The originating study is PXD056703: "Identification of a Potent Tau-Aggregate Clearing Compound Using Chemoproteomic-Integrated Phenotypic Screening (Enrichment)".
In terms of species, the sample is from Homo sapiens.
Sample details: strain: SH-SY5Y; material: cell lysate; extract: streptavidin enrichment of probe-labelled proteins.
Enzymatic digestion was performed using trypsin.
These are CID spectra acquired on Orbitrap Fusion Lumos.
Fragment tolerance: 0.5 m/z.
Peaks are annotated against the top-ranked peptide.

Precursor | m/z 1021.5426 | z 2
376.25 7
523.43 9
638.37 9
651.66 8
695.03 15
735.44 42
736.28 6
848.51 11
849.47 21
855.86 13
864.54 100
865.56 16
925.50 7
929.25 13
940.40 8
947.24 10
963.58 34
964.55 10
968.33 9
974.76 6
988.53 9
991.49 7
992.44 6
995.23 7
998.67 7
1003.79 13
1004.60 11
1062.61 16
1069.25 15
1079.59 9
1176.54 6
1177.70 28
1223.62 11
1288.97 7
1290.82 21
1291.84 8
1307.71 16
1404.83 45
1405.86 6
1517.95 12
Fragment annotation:
- 376.25: y1 +K[+229.1629]
- 523.43: y2 +F
- 735.44: y4 +PD
- 849.47: y5 +N
- 963.58: y6 +N
- 1062.61: y7 +V
- 1177.70: y8 +D
- 1290.82: y9 +L
- 1404.83: y10 +N
- 1517.95: y11 +I
- 864.54: y13^2 +PL
- 929.25: y14^2 +E
- 865.56: b8
- 1079.59: b10 +DV
- 1307.71: b12 +NN
- 848.51: b8-NH3
- 1176.54: b11-NH3
- 638.37: b6 or y3
- 736.28: y4 isotope
- 964.55: y6 isotope
- 1291.84: y9 isotope
- 1405.86: y10 isotope
Candidates:
1) NAEPLINLDVNNPDFK[+229.1629] (very high)
Theoretical neutral mass: 2041.0683 Da; Matched intensity: 73%; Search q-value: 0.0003; Source protein: RNA transcription, translation and transport factor protein (RTRAF, Q9Y224); Position in protein: 116-131; Measured neutral mass: 2041.071 Da; Order not shown by the fragments: N1-A2, P4-L5, P13-D14